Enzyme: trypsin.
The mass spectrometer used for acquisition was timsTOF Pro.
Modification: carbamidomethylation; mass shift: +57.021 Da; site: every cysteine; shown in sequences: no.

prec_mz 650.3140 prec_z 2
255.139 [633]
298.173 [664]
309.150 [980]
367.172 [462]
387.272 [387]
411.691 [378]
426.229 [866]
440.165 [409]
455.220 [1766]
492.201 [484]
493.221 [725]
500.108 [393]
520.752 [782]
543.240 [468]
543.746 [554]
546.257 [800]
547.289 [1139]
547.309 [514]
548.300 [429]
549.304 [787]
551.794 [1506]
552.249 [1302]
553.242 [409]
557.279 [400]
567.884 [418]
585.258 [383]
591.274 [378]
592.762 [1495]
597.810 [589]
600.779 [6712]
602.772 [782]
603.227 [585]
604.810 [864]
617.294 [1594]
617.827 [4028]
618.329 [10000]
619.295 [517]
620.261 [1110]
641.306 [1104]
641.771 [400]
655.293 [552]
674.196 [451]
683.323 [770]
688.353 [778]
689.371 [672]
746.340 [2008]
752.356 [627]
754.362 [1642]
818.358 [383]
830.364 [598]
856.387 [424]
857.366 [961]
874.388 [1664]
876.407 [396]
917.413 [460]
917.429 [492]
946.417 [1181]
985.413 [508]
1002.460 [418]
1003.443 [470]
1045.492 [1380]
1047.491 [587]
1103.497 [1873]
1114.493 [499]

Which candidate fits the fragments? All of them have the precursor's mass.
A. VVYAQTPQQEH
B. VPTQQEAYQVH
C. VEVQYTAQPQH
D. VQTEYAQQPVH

B.

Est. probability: 99%
Matched peaks:
- y2+, 255.139
- b3+, 298.173
- y5++, 309.150
- b4+, 426.229
- int PTQQ, 455.220
- int QEAY, 492.201
- y8-NH3++, 493.221
- y9-H2O++, 543.240
- y9-NH3++, 543.746
- y4+, 546.257
- y9++, 552.249
- y10++, 600.779
- y5+, 617.294
- parent-H2O++, 641.306
- int PTQQEA, 655.293
- b6+, 683.323
- y6+, 746.340
- b7+, 754.362
- y7-H2O+, 856.387
- y7-NH3+, 857.366
- y7+, 874.388
- b8+, 917.429
- y8-NH3+, 985.413
- y8+, 1002.460
- b9+, 1045.492
- y9+, 1103.497